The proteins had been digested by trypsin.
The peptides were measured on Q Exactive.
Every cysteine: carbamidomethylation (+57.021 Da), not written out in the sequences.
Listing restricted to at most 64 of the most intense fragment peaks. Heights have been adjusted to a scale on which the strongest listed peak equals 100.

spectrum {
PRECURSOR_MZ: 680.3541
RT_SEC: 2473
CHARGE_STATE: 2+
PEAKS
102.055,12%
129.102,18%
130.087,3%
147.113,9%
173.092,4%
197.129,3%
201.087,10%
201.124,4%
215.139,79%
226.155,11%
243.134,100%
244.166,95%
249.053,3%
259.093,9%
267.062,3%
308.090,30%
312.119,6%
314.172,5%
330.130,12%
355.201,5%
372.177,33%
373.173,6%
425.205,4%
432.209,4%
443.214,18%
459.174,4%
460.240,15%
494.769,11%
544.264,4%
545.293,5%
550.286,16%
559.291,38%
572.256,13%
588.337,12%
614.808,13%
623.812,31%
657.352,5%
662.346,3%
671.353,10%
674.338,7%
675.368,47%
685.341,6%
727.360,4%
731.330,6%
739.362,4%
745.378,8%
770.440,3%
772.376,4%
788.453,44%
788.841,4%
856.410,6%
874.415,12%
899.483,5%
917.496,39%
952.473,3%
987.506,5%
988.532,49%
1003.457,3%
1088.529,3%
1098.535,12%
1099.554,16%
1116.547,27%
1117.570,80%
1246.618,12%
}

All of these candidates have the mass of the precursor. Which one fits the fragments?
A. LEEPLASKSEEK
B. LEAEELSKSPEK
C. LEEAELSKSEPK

Candidate C, LEEAELSKSEPK. How many b and y ions match? 9 for A, 17 for B and 21 for C.

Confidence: 99%
Fragment annotation: 102.055 [imm(E)] | 129.102 [y1-H2O] | 130.087 [y1-NH3] | 147.113 [y1] | 173.092 [int EA-CO] | 201.087 [int EA] | 201.124 [int LS] | 215.139 [a2] | 226.155 [y2-H2O] | 243.134 [b2] | 244.166 [y2] | 259.093 [int EE] | 312.119 [int EEA-H2O] | 314.172 [int AEL] | 330.130 [int EEA] | 355.201 [y3-H2O] | 372.177 [b3] | 425.205 [b4-H2O] | 432.209 [int SKSE] | 443.214 [b4] | 459.174 [int EEAE] | 460.240 [y4] | 494.769 [y9++] | 544.264 [a5] | 550.286 [y10-H2O++] | 559.291 [y10++] | 572.256 [b5] | 588.337 [y5] | 614.808 [y11-H2O++] | 623.812 [y11++] | 657.352 [y6-H2O] | 671.353 [prec-H2O++] | 675.368 [y6] | 685.341 [b6] | 770.440 [y7-H2O] | 772.376 [b7] | 788.453 [y7] | 899.483 [y8-H2O] | 917.496 [y8] | 987.506 [b9] | 988.532 [y9] | 1098.535 [b10-H2O] | 1116.547 [b10] | 1117.570 [y10] | 1246.618 [y11]